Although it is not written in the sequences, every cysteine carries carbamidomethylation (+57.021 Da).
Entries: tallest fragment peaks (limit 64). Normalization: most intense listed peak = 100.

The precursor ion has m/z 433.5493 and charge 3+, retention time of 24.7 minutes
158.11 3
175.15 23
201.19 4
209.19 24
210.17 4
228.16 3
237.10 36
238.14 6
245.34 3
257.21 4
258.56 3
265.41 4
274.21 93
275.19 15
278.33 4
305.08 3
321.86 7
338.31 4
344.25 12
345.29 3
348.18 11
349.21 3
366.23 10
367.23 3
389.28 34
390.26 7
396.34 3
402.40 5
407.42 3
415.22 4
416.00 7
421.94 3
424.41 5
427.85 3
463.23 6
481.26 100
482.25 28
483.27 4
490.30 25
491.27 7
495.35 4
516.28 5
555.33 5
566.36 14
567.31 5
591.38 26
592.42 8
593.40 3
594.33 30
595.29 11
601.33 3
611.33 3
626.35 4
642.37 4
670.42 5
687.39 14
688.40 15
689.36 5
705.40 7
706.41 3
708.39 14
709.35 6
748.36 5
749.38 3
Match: HVEDLNTTDVR
Confidence in the match: 99%
Chemical formula: C53H87N17O21; Mass error: -0.1 ppm; Bonds covered: 9 of 10; Measured neutral mass: 1297.626 Da; Order not fixed by the main ion series: H1-V2
Fragment annotation: 481.26 [b4] | 274.21 [y2] | 237.10 [b2] | 389.28 [y3] | 594.33 [b5] | 482.25 [b4 iso1] | 591.38 [y5] | 490.30 [y4] | 209.19 [a2] | 175.15 [y1] | 688.40 [y6-NH3] | 708.39 [b6] | 687.39 [y6-H2O] | 344.25 [y6-H2O²⁺] | 595.29 [b5 iso1] | 348.18 [b3-H2O] | 366.23 [b3] | 592.42 [y5 iso1] | 491.27 [y4 iso1] | 390.26 [y3 iso1] | 705.40 [y6] | 709.35 [b6 iso1] | 463.23 [b4-H2O] | 689.36 [y6-NH3 iso1] | 257.21 [y2-NH3] | 706.41 [y6 iso1] | 367.23 [b3 iso1] | 158.11 [y1-NH3]

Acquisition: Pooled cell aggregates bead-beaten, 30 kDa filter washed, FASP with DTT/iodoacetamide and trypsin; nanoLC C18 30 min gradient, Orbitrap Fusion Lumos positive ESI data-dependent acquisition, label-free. Conditions of this sample: organism: enrichment culture (Acetobacterium wieringae and Comamonas sp.); material: cells; medium: H2/bicarbonate minimal medium; treatment: isoprene; time: 10 days. Digestion of the proteins employed trypsin. Instrument used: Orbitrap Fusion Lumos. Fragmentation used: HCD. Fragment masses are of low resolution, good to about 0.5 m/z.